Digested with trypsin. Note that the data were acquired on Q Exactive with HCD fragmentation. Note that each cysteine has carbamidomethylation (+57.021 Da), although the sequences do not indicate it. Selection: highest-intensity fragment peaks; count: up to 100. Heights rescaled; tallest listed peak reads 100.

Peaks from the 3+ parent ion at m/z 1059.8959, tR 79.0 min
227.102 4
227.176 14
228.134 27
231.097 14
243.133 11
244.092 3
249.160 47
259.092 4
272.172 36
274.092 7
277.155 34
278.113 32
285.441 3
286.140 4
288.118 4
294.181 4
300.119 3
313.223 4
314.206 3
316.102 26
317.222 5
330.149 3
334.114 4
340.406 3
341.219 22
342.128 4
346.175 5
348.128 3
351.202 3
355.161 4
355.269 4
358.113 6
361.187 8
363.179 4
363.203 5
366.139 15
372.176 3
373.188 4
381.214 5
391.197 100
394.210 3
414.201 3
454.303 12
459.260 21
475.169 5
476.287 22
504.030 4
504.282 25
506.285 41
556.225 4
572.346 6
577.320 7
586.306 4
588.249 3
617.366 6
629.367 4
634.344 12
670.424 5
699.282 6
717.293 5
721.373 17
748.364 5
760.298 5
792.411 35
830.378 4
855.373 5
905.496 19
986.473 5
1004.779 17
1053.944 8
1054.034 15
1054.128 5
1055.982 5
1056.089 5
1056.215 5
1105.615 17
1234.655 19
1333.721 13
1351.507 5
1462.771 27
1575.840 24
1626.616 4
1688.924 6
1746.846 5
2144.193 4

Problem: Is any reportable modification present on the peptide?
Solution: No modification to report.

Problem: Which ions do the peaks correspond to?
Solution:
y2	272.172
y4	506.285
y5	577.320
y6	634.344
y7	721.373
y7^2+	361.187
y8	792.411
y9	905.496
y11	1105.615
y12	1234.655
y13	1333.721
y14	1462.771
y15	1575.840
y16	1688.924
b2	277.155
b3	391.197
b4	504.282
b5	617.366
b3-18	373.188
a2	249.160
a3	363.203
a4	476.287
int LL	227.176
int NL	228.134
int TE	231.097
int EL	243.133
int EE	259.092
int YN	278.113
int GVE	286.140
int SLI	314.206
int NLL	341.219
int GAPH	363.179
int EEL	372.176
int EDTE	475.169

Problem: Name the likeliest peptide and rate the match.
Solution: LYNLLGVEDTEELLIEVESLIASGAPHPR
How sure: 99%